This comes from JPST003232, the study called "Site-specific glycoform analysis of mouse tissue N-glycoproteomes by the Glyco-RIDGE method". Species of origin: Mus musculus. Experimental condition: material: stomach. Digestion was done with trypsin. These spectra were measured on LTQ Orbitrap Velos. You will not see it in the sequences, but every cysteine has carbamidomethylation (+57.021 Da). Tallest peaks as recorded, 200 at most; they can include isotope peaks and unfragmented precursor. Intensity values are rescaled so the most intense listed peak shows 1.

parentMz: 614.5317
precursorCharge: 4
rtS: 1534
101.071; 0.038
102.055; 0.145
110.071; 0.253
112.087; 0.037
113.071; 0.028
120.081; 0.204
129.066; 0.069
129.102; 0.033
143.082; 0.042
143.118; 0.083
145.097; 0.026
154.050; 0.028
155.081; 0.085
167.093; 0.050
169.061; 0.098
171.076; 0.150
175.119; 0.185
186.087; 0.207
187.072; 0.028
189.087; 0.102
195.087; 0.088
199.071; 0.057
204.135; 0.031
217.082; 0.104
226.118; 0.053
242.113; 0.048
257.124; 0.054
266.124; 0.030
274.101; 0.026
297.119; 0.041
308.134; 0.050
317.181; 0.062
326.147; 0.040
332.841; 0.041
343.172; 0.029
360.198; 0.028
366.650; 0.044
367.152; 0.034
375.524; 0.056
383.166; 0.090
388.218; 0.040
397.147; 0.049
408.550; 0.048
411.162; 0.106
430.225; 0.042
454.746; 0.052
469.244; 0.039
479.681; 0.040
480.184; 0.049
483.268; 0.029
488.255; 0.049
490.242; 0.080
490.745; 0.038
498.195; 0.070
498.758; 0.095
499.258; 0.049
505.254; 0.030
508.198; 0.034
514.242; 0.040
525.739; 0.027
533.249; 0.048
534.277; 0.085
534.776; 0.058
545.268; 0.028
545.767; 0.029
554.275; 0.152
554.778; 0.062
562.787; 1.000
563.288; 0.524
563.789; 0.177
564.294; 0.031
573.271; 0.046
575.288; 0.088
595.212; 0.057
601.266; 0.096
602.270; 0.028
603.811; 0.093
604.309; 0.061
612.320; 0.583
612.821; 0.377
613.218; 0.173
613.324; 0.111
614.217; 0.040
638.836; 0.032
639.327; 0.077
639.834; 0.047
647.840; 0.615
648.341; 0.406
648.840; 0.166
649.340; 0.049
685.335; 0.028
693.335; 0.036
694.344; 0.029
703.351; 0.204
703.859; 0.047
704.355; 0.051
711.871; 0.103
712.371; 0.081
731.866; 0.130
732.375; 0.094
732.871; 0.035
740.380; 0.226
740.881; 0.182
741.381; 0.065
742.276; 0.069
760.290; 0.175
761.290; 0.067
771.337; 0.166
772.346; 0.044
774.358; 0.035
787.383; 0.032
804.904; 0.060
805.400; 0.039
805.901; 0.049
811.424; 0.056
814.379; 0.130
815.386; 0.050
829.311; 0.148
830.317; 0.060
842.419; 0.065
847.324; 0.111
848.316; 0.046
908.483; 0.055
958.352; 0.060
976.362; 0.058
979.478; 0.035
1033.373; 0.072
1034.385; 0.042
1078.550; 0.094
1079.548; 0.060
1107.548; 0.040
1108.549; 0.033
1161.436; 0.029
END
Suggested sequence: SEGHSDFSEGQAVGAHRQSGAGQR (prob. 99%)
Modified residues: none | Molecular formula: C98H151N37O38 | Theoretical neutral mass: 2454.1021 Da | Error: -1.8 ppm | Intensity explained: 78% | Cleavages seen: 19 of 23 | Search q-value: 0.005 | Measured neutral mass: 2454.098 Da | Termini: one end was not made by the enzyme
Fragment matches: 562.787 = y11^2, 647.840 = y13^2, 612.320 = y12^2, 563.288 = y11^2 iso1, 648.341 = y13^2 iso1, 612.821 = y12^2 iso1, 110.071 = imm. H, 740.380 = y15^2, 186.087 = internal-GQ, 120.081 = imm. F, 703.351 = y7, 175.119 = y1, 740.881 = y15^2 iso1, 563.789 = y11^2 iso2, 760.290 = b7, 648.840 = y13^2 iso2, 554.275 = y11-NH3^2, 829.311 = b8-H2O, 102.055 = imm. E, 731.866 = y15-NH3^2, 613.324 = y12^2 iso2, 847.324 = b8, 411.162 = b4, 217.082 = b2, 711.871 = y14^2, 189.087 = a2, 169.061 = internal-EG-H2O, 498.758 = y9^2, 603.811 = y12-NH3^2, 383.166 = a4, 195.087 = internal-GH, 575.288 = y6, 534.277 = y10^2, 712.371 = y14^2 iso1, 490.242 = y9-NH3^2, 639.327 = y13-NH3^2, 498.195 = b5, 742.276 = b7-H2O, 129.066 = internal-GA, 761.290 = b7 iso1, 741.381 = y15^2 iso2, 842.419 = y8-NH3, 554.778 = y11-NH3^2 iso1, 604.309 = y12-NH3^2 iso1, 830.317 = b8-H2O iso1, 804.904 = y16^2, 958.352 = b9-H2O, 976.362 = b9, 534.776 = y10^2 iso1, 199.071 = b2-H2O, 595.212 = b6-H2O, 375.524 = y11^3, 257.124 = internal-GQA, 704.355 = y7 iso1, 167.093 = internal-GH-CO, 805.901 = y16^2 iso2, 397.147 = internal-GHSD, 649.340 = y13^2 iso3, 488.255 = y5, 499.258 = y9^2 iso1, 480.184 = b5-H2O, 408.550 = y12^3, 639.834 = y13-NH3^2 iso1, 430.225 = y8^2, 332.841 = y9^3, 479.681 = b9-H2O^2, 1107.548 = y11-NH3, 805.400 = y16^2 iso1, 490.745 = y9-NH3^2 iso1, 101.071 = imm. Q, 112.087 = imm. R-NH3, 1108.549 = y11-NH3 iso1, 638.836 = y13-H2O^2, 564.294 = y11^2 iso3, 266.124 = internal-GAH, 343.172 = y3-NH3, 1161.436 = b11, 360.198 = y3, 685.335 = y7-H2O, 187.072 = internal-EG, 274.101 = b3